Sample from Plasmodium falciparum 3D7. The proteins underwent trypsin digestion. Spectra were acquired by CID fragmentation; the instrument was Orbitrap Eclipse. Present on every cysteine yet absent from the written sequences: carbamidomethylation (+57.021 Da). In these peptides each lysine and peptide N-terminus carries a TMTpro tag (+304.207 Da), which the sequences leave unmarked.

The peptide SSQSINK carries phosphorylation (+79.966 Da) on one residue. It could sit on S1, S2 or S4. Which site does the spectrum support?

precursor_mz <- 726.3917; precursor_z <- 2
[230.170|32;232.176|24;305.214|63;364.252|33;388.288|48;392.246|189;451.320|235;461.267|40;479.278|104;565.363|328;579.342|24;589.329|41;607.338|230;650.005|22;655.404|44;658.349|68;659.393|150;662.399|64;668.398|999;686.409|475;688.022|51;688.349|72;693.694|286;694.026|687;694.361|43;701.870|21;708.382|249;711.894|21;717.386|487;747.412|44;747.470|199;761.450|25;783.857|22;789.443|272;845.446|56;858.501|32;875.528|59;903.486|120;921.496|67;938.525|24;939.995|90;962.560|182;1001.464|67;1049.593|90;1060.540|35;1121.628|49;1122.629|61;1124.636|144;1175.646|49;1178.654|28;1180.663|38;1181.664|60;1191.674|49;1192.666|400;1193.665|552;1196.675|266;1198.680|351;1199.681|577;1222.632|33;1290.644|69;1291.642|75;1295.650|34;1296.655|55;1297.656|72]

When tested against b2 at 479.278, b3 at 607.338 and y4 at 845.446, the placement at S4 holds and the placement at S2 does not. A modification at S4 accounts for b1 at 392.246, b2 at 479.278 and b3 at 607.338, whereas one at S1 does not. The location is S4: SSQS[Phospho]INK.

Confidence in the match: 98%
Peaks accounted for: whole tag = 305.214 | a1 = 364.252 | b1 = 392.246 | y1 = 451.320 | b2-H2O = 461.267 | b2 = 479.278 | y2 = 565.363 | a3 = 579.342 | b3-H2O = 589.329 | b3 = 607.338 | p-H2O(2+) = 717.386 | y4-H3PO4 = 747.470 | b5-H3PO4 = 789.443 | y4 = 845.446 | y5-H3PO4 = 875.528 | b6-H3PO4 = 903.486 | y6-H3PO4 = 962.560 | b6 = 1001.464 | y6 = 1060.540